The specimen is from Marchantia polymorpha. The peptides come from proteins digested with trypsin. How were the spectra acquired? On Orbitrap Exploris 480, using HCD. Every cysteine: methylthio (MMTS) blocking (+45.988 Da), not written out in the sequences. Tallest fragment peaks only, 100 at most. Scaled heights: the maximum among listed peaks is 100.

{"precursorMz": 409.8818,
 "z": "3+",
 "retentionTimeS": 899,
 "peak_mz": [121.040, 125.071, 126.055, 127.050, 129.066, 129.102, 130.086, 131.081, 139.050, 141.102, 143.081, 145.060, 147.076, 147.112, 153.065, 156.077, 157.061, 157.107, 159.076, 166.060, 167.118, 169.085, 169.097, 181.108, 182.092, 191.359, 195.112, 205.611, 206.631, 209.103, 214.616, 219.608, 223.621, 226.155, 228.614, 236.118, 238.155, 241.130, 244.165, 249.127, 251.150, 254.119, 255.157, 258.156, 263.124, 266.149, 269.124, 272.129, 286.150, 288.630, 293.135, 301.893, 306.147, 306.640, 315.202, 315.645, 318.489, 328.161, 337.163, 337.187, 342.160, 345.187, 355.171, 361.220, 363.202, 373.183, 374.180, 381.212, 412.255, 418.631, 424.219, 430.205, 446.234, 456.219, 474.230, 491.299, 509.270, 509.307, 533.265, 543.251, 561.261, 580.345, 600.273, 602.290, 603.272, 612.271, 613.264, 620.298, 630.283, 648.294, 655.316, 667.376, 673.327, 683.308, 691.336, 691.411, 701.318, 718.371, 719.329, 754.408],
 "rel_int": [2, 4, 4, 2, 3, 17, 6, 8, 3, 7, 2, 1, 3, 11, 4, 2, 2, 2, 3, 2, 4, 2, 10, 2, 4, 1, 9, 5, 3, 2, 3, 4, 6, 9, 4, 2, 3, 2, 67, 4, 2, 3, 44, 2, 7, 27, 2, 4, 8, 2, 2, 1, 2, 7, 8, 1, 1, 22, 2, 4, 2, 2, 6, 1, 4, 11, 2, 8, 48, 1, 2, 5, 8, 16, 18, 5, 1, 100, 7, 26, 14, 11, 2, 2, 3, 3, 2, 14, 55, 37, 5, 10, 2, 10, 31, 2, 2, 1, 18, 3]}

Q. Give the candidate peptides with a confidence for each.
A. RESTSSAPPAPK [0.99]

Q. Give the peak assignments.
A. 147.112 is y1; 244.165 is y2; 315.202 is y3; 412.255 is y4; 206.631 is y4(2+); 509.307 is y5; 255.157 is y5(2+); 580.345 is y6; 667.376 is y7; 754.408 is y8; 286.150 is b2; 373.183 is b3; 474.230 is b4; 561.261 is b5; 648.294 is b6; 719.329 is b7; 129.102 is y1-H2O; 130.086 is y1-NH3; 226.155 is y2-H2O; 269.124 is b2-NH3; 355.171 is b3-H2O; 456.219 is b4-H2O; 228.614 is b4-H2O(2+); 543.251 is b5-H2O; 272.129 is b5-H2O(2+); 630.283 is b6-H2O; 315.645 is b6-H2O(2+); 701.318 is b7-H2O; 258.156 is a2; 345.187 is a3; 446.234 is a4; 533.265 is a5; 620.298 is a6; 691.336 is a7; 131.081 is int SA-CO; 141.102 is int AP-CO; 159.076 is int SA; 167.118 is int PP-CO; 169.097 is int AP; 195.112 is int PP; 266.149 is int APP; 337.187 is int APPA; 363.202 is int PPAP